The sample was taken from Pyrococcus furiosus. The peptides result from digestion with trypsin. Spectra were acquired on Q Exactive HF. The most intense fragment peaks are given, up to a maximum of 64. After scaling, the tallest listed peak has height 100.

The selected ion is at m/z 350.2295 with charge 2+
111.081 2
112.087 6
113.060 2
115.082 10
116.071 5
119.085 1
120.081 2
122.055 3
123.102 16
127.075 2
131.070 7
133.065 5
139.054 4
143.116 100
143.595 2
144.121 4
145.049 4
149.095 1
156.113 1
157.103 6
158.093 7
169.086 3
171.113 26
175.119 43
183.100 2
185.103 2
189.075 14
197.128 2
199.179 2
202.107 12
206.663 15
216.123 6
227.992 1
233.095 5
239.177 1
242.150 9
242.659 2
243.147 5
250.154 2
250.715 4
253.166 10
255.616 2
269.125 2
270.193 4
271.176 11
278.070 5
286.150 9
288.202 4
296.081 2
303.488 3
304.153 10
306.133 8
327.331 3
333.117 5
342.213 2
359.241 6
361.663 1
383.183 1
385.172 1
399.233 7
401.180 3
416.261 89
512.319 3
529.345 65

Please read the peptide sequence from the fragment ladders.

The precursor is at m/z 350.2295, its charge is 2+, and its neutral mass is 698.444 Da.

y ladder from the C-terminus, baseline water + proton = 19.018:
y1 175.119: +156.101 = R
y2 288.202: +113.083 = L/I
y3 359.241: +71.039 = A
y4 416.261: +57.020 = G
y5 529.345: +113.084 = L/I
Spacing between the final y ion and MH+: 170.11 = possibly A + V, or G + L/I

That gives [170.11 Da]LGALR; these steps do not settle the rest. Mass does not tell L from I, so L stands for either.

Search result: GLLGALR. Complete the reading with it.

The gap of 170.11 is GL, calculated 170.106.
Whole peptide: calculated 698.444 Da, measured 698.444.

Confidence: almost certain
What each peak is:
112.087 immonium R-NH3
143.116 a2
144.121 a2 isotope
158.093 y1-NH3
171.113 b2
175.119 y1
242.150 LGA internal
270.193 y2-H2O
271.176 y2-NH3
288.202 y2
342.213 y3-NH3
359.241 y3
399.233 y4-NH3
416.261 y4
512.319 y5-NH3
529.345 y5